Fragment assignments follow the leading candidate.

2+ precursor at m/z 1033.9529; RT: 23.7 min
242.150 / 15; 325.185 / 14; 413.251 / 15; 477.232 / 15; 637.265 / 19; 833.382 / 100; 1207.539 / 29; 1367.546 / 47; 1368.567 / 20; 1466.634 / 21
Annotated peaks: 477.23 [y5], 637.27 [y6 +C(cam)], 833.38 [y8 +PV], 1207.54 [y12], 1367.55 [y13 +C(cam)], 1466.63 [y14 +V], 242.15 [internal AGL]
Rank 1: AQAGLC(cam)VC(cam)ASSEPVC(cam)GSDAK
Probability: 90%
Modifications: carbamidomethylation on C6, carbamidomethylation on C8 and carbamidomethylation on C15
Calculated mass: 2065.8867 Da
Precursor error: +2.2 ppm
Cleavages seen: 6 of 19
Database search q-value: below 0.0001
Precursor neutral mass: 2065.891 Da

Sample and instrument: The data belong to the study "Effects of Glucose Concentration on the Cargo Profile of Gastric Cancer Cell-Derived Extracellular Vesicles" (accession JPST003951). The sample material stems from Mus musculus. Conditions of this sample: strain: GAN-KP gastric cancer cells; material: extracellular vesicles from conditioned medium. The protein sample was treated with trypsin for digestion. Data were collected on Q Exactive.